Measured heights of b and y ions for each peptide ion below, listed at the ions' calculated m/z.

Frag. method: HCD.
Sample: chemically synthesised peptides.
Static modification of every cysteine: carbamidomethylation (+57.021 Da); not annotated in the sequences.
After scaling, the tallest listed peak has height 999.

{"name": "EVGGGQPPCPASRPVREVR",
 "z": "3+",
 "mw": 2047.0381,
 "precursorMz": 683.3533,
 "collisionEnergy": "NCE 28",
 "peak_list": [[175.119, 27, "y1"], [229.118, 68, "b2"], [274.187, 146, "y2"], [400.183, 26, "b5"], [528.241, 79, "b6"], [712.383, 56, "y12²⁺"], [760.909, 999, "y13²⁺"], [824.939, 45, "y14²⁺"], [853.449, 52, "y15²⁺"], [881.960, 72, "y16²⁺"], [887.936, 140, "b17²⁺"], [910.471, 545, "y17²⁺"]]}

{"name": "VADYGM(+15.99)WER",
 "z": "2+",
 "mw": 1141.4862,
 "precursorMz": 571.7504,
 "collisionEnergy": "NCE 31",
 "peak_list": [[171.113, 661, "b2"], [175.119, 301, "y1"], [286.140, 558, "b3"], [304.162, 91, "y2"], [429.184, 127, "y6²⁺"], [486.698, 18, "y7²⁺"], [490.241, 198, "y3"], [637.276, 131, "y4"], [694.298, 841, "y5"], [839.339, 17, "b7"], [857.361, 541, "y6"], [972.388, 999, "y7"], [1043.425, 590, "y8"]]}

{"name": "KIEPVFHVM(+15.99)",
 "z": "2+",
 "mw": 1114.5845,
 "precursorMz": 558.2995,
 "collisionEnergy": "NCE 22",
 "peak_list": [[166.053, 221, "y1"], [242.186, 244, "b2"], [265.122, 260, "y2"], [371.229, 482, "b3"], [373.189, 42, "y6²⁺"], [402.181, 147, "y3"], [426.242, 201, "b7²⁺"], [437.710, 19, "y7²⁺"], [475.777, 355, "b8²⁺"], [494.252, 31, "y8²⁺"], [567.350, 57, "b5"], [714.419, 81, "b6"], [745.370, 999, "y6"], [851.477, 271, "b7"], [874.413, 815, "y7"], [950.546, 124, "b8"], [987.497, 727, "y8"]]}

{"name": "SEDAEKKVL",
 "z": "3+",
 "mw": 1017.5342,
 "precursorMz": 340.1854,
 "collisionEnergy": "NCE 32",
 "peak_list": [[132.102, 999, "y1"], [217.082, 622, "b2"], [231.170, 177, "y2"], [332.109, 184, "b3"], [344.224, 292, "y6²⁺"], [359.265, 468, "y3"], [401.737, 207, "y7²⁺"], [487.360, 279, "y4"], [616.403, 165, "y5"]]}

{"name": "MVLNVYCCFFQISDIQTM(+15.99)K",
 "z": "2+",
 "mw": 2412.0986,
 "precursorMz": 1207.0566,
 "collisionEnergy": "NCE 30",
 "peak_list": [[147.113, 31, "y1"], [231.116, 999, "b2"], [294.148, 251, "y2"], [344.200, 322, "b3"], [395.196, 561, "y3"], [458.243, 691, "b4"], [523.254, 509, "y4"], [557.312, 612, "b5"], [636.339, 385, "y5"], [720.375, 131, "b6"], [751.365, 228, "y6"], [838.398, 911, "y7"], [880.406, 96, "b7"], [951.482, 431, "y8"], [1079.540, 292, "y9"], [1187.505, 79, "b9"], [1226.609, 304, "y10"], [1334.573, 77, "b10"], [1373.677, 154, "y11"], [1533.708, 132, "y12"], [1693.738, 119, "y13"], [1856.802, 84, "y14"]]}

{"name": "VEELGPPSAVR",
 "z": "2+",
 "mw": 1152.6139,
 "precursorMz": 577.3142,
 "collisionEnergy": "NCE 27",
 "peak_list": [[175.119, 36, "y1"], [229.118, 560, "b2"], [265.158, 2, "y5²⁺"], [274.187, 16, "y2"], [313.685, 186, "y6²⁺"], [342.195, 76, "y7²⁺"], [345.224, 18, "y3"], [358.161, 529, "b3"], [398.737, 25, "y8²⁺"], [432.257, 28, "y4"], [463.259, 21, "y9²⁺"], [471.245, 85, "b4"], [527.780, 13, "y10²⁺"], [528.266, 78, "b5"], [529.309, 97, "y5"], [625.319, 5, "b6"], [626.362, 725, "y6"], [683.383, 999, "y7"], [722.372, 2, "b7"], [796.468, 293, "y8"], [809.404, 1, "b8"], [880.441, 2, "b9"], [925.510, 295, "y9"], [979.509, 3, "b10"], [1054.553, 28, "y10"]]}

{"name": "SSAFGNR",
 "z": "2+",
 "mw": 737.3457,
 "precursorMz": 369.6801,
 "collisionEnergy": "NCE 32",
 "peak_list": [[175.071, 716, "b2"], [175.119, 999, "y1"], [247.130, 32, "y4²⁺"], [289.162, 24, "y2"], [346.183, 650, "y3"], [493.252, 928, "y4"], [564.289, 795, "y5"]]}

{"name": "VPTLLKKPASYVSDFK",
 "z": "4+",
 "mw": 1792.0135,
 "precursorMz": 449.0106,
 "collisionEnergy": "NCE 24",
 "peak_list": [[147.113, 27, "y1"], [197.128, 29, "b2"], [248.624, 16, "y4²⁺"], [294.181, 233, "y2"], [298.158, 20, "y5²⁺"], [400.245, 28, "b11³⁺"], [409.208, 24, "y3"], [411.260, 20, "b4"], [433.267, 15, "b12³⁺"], [461.594, 8, "y12³⁺"], [496.240, 248, "y4"], [499.289, 7, "y13³⁺"], [500.620, 23, "b14³⁺"], [507.251, 14, "y9²⁺"], [518.332, 5, "b10²⁺"], [532.971, 45, "y14³⁺"], [565.322, 999, "y15³⁺"], [571.298, 8, "y10²⁺"], [595.309, 83, "y5"], [599.863, 161, "b11²⁺"], [649.398, 7, "b12²⁺"], [691.888, 24, "y12²⁺"], [692.914, 19, "b13²⁺"], [748.430, 34, "y13²⁺"], [750.427, 7, "b14²⁺"], [758.372, 15, "y6"], [798.953, 22, "y14²⁺"], [845.404, 9, "y7"], [1013.494, 8, "y9"]]}

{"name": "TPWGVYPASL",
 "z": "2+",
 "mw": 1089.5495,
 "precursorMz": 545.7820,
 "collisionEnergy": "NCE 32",
 "peak_list": [[132.102, 778, "y1"], [199.108, 440, "b2"], [219.134, 446, "y2"], [290.171, 179, "y3"], [387.224, 999, "y4"], [541.277, 200, "b5"], [872.430, 166, "b8"]]}